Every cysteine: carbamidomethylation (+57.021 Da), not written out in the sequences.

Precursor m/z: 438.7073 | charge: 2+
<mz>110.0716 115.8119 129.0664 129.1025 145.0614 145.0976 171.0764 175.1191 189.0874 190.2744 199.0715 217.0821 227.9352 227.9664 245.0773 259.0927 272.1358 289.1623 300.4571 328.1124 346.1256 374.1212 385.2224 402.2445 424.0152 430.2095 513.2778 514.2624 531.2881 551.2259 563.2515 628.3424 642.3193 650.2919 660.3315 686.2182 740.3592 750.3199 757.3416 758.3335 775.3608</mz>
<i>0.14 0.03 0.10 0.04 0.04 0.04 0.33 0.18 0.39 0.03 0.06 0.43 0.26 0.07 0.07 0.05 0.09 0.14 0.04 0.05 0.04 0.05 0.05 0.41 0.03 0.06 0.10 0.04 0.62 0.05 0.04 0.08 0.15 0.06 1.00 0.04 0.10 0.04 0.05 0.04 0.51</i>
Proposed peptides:
1. TDEEINR | very strong
Calculated mass: 875.3985 Da; Precursor mass error: +1.8 ppm; Share of listed intensity explained: 74%; Precursor neutral mass: 875.400 Da; Termini: one end was not made by the enzyme
Fragment matches: 175.12 y1, 289.16 y2, 402.24 y3, 531.29 y4, 660.33 y5, 775.36 y6, 217.08 b2, 346.13 b3, 272.14 y2-NH3, 385.22 y3-NH3, 513.28 y4-H2O, 514.26 y4-NH3, 642.32 y5-H2O, 757.34 y6-H2O, 758.33 y6-NH3, 199.07 b2-H2O, 328.11 b3-H2O, 189.09 a2, 245.08 internal DE, 259.09 internal EE, 374.12 internal DEE

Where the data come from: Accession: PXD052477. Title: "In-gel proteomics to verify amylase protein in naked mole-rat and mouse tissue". The study's record names Mus musculus and Heterocephalus glaber. Experimental condition: extract: in-gel tryptic digest. Cleavage enzyme: trypsin. Fragmentation was carried out by HCD, with Orbitrap Exploris 480 as the instrument.